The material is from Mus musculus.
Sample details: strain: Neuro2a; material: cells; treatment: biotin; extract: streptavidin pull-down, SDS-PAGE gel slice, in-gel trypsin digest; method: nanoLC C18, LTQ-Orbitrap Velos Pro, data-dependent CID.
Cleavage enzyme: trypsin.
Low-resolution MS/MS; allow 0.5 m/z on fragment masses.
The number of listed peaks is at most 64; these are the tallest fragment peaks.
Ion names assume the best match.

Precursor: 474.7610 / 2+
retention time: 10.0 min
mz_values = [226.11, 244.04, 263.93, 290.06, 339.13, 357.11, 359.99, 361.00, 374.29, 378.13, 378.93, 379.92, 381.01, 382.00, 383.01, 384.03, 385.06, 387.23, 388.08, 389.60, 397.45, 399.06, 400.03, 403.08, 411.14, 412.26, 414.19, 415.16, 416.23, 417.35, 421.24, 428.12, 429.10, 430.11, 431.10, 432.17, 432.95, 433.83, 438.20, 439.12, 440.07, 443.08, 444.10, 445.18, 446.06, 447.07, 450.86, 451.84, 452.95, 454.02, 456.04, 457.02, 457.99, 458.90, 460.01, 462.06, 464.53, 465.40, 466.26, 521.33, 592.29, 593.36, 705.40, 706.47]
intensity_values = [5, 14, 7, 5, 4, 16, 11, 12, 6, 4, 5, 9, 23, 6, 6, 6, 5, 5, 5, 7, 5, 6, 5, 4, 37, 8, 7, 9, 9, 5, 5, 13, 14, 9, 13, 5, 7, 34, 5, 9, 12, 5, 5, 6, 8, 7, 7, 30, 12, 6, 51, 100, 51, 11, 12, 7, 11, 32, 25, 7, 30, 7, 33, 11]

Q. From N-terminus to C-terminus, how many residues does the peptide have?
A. Length: 8 residues.

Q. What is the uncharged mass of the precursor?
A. Subtract 1.00728 from the m/z and multiply the result by 2: 947.507 Da.

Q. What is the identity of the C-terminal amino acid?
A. Lysine, i.e. K.

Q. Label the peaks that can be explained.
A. 374.29 y3+ +LNK | 521.33 y4+ +F | 592.29 y5+ +A | 705.40 y6+ +I | 244.04 b2+ +NE | 357.11 b3+ +I | 428.12 b4+ +A | 226.11 b2-H2O+ | 339.13 b3-H2O+ | 411.14 b4-NH3+ | 465.40 prec-H2O++ | 412.26 b4-NH3+ isotope | 593.36 y5+ isotope | 706.47 y6+ isotope

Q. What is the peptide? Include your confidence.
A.
1. NEIAFLNK: 0.98

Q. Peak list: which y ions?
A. y3, y4, y5 and y6.